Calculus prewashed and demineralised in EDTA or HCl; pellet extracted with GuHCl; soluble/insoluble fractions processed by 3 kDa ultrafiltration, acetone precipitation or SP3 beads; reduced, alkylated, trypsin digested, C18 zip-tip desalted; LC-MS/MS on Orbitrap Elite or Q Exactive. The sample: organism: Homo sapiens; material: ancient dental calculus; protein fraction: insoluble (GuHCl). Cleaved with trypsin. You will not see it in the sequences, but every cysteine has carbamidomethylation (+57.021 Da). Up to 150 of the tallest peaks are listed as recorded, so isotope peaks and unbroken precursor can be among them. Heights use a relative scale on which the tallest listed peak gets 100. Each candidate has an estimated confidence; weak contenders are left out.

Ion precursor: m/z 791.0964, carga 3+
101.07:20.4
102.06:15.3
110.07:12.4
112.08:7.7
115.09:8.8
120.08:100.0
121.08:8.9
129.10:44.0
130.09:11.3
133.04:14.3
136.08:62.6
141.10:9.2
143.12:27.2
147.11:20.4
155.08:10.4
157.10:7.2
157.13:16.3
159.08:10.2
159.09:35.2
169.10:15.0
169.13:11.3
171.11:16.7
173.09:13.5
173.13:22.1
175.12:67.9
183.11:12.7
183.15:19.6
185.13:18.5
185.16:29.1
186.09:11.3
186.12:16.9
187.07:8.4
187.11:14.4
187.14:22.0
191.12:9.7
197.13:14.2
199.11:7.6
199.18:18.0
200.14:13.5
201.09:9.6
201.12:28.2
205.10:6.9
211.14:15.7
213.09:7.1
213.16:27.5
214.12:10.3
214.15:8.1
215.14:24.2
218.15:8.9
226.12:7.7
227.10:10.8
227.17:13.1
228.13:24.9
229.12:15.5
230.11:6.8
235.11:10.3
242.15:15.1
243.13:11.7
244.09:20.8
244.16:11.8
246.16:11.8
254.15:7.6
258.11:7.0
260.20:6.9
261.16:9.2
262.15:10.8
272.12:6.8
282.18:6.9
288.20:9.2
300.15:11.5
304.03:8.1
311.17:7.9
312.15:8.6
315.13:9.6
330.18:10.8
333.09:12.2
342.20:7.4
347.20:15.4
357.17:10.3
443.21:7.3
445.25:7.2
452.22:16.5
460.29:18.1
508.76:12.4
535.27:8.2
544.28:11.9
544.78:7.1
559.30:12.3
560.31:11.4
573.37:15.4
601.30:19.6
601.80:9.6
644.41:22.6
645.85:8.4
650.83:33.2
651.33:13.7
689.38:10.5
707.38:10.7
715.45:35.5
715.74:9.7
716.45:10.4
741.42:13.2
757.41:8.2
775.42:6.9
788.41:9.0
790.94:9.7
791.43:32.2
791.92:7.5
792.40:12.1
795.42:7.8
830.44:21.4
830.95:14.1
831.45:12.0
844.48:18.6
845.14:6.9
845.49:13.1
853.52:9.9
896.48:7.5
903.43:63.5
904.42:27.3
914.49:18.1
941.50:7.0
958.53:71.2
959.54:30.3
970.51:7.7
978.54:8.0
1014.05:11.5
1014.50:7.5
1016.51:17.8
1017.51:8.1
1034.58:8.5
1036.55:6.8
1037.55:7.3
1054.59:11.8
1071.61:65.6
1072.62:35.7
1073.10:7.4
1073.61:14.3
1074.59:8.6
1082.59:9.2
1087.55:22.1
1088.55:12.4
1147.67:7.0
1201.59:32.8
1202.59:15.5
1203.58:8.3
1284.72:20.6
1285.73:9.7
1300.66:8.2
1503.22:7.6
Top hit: RTPGFTGADLANVLNEAALLTAR - almost certain
Formula: C103H171N31O33; Monoisotopic mass: 2370.2656 Da; Precursor mass error: +0.8 ppm; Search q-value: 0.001; Neutral mass: 2370.267 Da; Stretches of unproven order: R1-F5, T6-A8
Assignments:
175.12 y1
246.16 y2
347.20 y3
460.29 y4
573.37 y5
644.41 y6
715.45 y7
844.48 y8
958.53 y9
1071.61 y10
1284.72 y12
559.30 b5
788.41 b8
903.43 b9
452.22 b9²⁺
1016.51 b10
508.76 b10²⁺
1087.55 b11
544.28 b11²⁺
1201.59 b12
601.30 b12²⁺
1300.66 b13
650.83 b13²⁺
707.38 b14²⁺
941.50 y9-NH3
1054.59 y10-NH3
443.21 b9-H2O²⁺
535.27 b11-H2O²⁺
155.08 int. PG
157.13 int. LA-CO
159.08 int. TG
171.11 int. TP-CO
173.09 int. TA
185.13 int. LA
185.16 int. VL-CO
186.09 int. AN
186.12 int. NV-CO
187.07 int. AD
187.14 int. LT-CO
197.13 int. LT-H2O
199.11 int. TP
199.18 int. LL-CO
200.14 int. LN-CO
201.09 int. EA
201.12 int. DL-CO
205.10 int. GF
213.16 int. VL
214.12 int. NV
215.14 int. LT
227.17 int. LL
228.13 int. LN
229.12 int. DL
230.11 int. TGA
244.09 int. NE
272.12 int. EAA
300.15 int. ADL
315.13 int. NEA
357.17 int. LNE
102.06 immonium E
120.08 immonium F
121.08 immonium F isotope
544.78 b11²⁺ isotope
601.80 b12²⁺ isotope
651.33 b13²⁺ isotope
716.45 y7 isotope
845.49 y8 isotope
904.42 b9 isotope
959.54 y9 isotope
1017.51 b10 isotope
1072.62 y10 isotope
1073.61 y10 2nd isotope
1088.55 b11 isotope
1202.59 b12 isotope
1203.58 b12 2nd isotope
1285.73 y12 isotope